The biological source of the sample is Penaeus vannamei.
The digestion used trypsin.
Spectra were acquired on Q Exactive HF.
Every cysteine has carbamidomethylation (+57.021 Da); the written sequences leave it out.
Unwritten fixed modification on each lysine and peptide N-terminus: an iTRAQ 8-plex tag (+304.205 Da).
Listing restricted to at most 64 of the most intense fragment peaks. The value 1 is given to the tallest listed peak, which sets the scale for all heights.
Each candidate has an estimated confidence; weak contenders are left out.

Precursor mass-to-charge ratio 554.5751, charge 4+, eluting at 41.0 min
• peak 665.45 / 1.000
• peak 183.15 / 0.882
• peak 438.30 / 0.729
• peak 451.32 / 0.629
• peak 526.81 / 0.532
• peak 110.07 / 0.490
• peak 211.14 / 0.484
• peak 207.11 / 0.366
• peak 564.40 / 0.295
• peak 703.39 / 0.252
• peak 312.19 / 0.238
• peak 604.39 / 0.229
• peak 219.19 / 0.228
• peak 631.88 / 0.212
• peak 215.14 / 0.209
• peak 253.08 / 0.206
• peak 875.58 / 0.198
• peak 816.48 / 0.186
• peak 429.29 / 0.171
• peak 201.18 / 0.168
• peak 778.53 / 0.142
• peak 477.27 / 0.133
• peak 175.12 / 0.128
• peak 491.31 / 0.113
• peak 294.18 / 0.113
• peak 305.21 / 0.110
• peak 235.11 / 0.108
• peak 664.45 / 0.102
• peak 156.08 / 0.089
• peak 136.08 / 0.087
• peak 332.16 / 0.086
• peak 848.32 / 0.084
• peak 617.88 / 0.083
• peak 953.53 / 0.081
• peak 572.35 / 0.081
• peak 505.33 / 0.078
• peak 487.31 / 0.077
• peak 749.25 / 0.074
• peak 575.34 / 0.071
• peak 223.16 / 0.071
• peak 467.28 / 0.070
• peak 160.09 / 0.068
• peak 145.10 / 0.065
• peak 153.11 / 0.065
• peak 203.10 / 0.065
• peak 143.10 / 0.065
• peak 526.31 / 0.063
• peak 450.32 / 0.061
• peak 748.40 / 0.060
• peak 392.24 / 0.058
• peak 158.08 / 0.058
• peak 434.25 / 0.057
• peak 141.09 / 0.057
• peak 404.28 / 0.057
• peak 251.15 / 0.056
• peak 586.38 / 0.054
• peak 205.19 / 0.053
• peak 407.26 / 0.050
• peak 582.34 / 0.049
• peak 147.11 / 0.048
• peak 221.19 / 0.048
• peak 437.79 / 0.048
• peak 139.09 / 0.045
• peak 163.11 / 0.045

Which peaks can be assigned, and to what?
H immonium at 110.07, y(1) at 175.12, b(1) at 434.25, b(7)+++ at 467.28, y(8)++ at 477.27, b(4)++ at 526.81, y(5) at 572.35, b(5)++ at 575.34, y(10)++ at 582.34, b(6)++ at 631.88, y(6) at 703.39, y(7) at 816.48, y(8) at 953.53

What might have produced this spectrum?
- EAKDPIHIMNIGIR - 0.99

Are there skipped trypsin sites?
Total missed: 1 (after K3).